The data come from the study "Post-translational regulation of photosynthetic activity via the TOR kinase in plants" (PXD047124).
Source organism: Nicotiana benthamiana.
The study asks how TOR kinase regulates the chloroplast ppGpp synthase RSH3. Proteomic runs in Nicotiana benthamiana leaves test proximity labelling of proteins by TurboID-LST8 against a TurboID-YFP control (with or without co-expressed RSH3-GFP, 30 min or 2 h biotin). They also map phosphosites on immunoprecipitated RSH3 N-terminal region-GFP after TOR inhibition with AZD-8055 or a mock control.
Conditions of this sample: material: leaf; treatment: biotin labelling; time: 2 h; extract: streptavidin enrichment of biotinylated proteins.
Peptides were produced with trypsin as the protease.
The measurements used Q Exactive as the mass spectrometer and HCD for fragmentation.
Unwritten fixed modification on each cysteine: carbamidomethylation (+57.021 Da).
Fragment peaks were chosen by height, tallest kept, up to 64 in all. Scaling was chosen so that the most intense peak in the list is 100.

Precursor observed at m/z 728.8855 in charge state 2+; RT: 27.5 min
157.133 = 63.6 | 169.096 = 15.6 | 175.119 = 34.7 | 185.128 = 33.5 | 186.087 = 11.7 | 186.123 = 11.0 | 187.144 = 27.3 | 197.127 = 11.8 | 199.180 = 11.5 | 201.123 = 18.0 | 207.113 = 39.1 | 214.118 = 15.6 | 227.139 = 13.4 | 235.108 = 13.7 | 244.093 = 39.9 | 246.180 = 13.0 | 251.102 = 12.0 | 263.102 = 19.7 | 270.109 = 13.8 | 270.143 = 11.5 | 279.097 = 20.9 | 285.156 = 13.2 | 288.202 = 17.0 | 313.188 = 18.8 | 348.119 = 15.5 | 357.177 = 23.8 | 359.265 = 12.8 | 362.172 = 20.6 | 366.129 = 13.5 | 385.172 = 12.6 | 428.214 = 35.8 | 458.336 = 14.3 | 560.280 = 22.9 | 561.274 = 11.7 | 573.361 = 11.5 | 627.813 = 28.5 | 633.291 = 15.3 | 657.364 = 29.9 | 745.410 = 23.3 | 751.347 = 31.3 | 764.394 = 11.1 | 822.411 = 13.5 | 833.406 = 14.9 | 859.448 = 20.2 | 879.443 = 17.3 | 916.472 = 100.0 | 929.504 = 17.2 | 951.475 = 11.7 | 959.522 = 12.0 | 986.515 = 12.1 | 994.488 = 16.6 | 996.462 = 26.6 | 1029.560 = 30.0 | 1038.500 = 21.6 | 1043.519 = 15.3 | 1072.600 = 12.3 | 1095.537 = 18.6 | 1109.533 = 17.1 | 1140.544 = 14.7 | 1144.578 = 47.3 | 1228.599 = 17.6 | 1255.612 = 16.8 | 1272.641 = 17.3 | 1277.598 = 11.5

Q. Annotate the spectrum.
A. {"y2": 246.180, "y3": 359.265, "y4": 458.336, "y5": 573.361, "y7": 745.410, "y8": 859.448, "y9": 916.472, "y10": 1029.560, "y11": 1144.578, "y12": 1272.641, "b2": 185.128, "b3": 313.188, "b4": 428.214, "y12-NH3": 1255.612, "y12-H2O^2": 627.813, "a2": 157.133, "int LGN": 285.156, "int LQD": 357.177}

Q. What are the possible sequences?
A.
1) ALQDLGNGDDVLVK - confident

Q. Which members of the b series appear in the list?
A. b2, b3 and b4.

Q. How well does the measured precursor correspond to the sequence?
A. The calculated value is m/z 728.8857, and the resulting error is -0.3 ppm.